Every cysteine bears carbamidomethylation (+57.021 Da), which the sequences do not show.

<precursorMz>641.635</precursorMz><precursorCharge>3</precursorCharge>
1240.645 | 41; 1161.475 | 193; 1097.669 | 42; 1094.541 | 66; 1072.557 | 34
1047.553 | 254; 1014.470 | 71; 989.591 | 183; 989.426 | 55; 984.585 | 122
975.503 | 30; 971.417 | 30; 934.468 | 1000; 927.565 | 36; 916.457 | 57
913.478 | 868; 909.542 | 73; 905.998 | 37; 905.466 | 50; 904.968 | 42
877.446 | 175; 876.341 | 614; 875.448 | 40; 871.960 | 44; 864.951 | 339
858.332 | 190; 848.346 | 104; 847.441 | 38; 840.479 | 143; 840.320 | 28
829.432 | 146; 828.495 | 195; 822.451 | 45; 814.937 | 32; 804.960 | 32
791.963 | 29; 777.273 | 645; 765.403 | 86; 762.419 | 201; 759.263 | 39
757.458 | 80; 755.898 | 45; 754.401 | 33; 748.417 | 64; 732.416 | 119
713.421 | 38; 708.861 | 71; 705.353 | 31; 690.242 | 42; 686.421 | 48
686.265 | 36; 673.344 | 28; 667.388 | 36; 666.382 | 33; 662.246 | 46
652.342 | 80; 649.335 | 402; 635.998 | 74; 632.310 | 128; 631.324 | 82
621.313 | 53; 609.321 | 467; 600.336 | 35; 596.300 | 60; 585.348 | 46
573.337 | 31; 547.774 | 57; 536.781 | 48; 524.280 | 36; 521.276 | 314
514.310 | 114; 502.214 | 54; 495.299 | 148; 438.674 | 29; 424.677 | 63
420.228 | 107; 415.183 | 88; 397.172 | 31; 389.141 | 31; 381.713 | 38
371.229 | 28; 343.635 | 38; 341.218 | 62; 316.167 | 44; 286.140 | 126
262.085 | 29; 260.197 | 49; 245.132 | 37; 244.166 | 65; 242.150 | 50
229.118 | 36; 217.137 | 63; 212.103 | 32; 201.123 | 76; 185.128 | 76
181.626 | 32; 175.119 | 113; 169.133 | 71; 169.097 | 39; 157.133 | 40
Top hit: SPTESCDVLGDIQTCIK 0.98
Molecular formula: C78H131N21O31S2
Theoretical neutral mass: 1921.8761 Da
Backbone bonds with an ion: 13 of 16
Precursor neutral mass: 1921.883 Da
What each peak is: 201.123 is internal-DI-CO | 229.118 is internal-DI | 242.150 is internal-IQ | 260.197 is y2 | 262.085 is internal-TC | 286.140 is b3 | 316.167 is y5-H2O++ | 381.713 is y6++ | 397.172 is b4-H2O | 415.183 is b4 | 420.228 is y3 | 502.214 is b5 | 521.276 is y4 | 524.280 is y9++ | 631.324 is y11++ | 632.310 is y5-NH3 | 649.335 is y5 | 662.246 is b6 | 690.242 is internal-PTESCD | 759.263 is b7-H2O | 762.419 is y6 | 777.273 is b7 | 848.346 is a8 | 858.332 is b8-H2O | 876.341 is b8 | 877.446 is y7 | 916.457 is y8-H2O | 934.468 is y8 | 971.417 is b9-H2O | 989.426 is b9 | 1047.553 is y9 | 1161.475 is b11

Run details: The sample was sourced from Cricetulus griseus. Conditions of this sample: strain: CHO-K1GS (non-antibody producing); material: cell pellet; medium: CD FortiCHO with 4 mM L-glutamine; treatment: cycloheximide before harvest; dose: 100 µg/ml for 5 min; time: 96 h (exponential phase). Protease for the digest: trypsin. For these measurements the instrument was Orbitrap Eclipse and fragmentation was done by HCD.